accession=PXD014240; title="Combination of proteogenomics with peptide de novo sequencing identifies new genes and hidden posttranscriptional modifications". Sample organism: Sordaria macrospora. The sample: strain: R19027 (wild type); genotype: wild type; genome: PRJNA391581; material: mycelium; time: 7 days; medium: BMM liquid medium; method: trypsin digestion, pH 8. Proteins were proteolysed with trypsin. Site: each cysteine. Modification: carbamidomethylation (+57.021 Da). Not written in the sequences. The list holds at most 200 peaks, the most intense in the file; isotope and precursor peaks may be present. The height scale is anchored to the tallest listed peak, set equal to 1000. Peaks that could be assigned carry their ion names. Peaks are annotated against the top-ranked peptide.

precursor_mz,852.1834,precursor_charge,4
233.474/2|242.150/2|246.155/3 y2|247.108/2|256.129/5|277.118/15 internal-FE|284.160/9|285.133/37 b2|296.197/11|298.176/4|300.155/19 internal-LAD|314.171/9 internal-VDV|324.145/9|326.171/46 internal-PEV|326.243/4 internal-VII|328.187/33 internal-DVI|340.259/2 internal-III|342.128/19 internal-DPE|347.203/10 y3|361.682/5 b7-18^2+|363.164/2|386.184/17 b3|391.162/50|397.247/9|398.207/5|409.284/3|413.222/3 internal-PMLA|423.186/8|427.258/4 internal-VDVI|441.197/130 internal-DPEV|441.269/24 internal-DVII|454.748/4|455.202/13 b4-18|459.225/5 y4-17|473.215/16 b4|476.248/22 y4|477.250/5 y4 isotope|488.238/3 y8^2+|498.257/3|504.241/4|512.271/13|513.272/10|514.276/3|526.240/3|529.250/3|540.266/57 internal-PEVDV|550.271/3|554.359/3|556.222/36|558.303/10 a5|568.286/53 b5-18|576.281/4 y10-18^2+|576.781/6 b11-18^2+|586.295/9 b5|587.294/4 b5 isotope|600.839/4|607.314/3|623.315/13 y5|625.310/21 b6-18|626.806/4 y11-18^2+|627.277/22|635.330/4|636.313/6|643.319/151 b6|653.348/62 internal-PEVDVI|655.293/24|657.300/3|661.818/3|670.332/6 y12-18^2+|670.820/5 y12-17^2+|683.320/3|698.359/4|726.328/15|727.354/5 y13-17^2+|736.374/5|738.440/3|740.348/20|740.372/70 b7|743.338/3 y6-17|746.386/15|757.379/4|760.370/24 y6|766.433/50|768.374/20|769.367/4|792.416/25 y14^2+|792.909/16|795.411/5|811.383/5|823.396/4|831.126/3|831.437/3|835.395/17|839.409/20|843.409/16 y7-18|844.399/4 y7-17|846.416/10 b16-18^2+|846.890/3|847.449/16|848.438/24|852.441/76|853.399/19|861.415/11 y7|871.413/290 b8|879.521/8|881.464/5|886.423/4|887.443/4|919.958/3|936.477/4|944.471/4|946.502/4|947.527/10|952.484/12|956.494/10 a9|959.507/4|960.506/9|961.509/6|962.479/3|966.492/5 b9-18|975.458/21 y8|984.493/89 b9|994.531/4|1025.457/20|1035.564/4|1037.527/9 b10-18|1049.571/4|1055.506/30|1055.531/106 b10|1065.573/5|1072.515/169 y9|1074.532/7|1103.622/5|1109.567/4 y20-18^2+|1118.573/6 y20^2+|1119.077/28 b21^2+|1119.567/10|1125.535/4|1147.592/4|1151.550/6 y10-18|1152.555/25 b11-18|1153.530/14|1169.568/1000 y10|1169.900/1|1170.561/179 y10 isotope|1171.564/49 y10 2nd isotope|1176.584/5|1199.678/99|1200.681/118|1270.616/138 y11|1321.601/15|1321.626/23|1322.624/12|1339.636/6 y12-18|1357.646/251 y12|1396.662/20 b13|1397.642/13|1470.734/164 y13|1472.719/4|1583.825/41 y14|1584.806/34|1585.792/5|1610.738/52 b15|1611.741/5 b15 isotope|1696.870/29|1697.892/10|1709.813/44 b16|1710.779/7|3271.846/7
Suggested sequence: HFTSIGPMLADPEVDVIIISTPPNTHFETAR (prob. 0.99)
PTMs: none | Formula: C153H237N39O47S | Precursor mass error: -0.9 ppm | Matched intensity: 76% | Bond coverage: 26 of 30 | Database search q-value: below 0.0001 | Organism: Sordaria macrospora | Neutral mass: 3404.704 Da | Residues the ladder does not order: H1-F2, P12-E13, V14-D15, A30-R31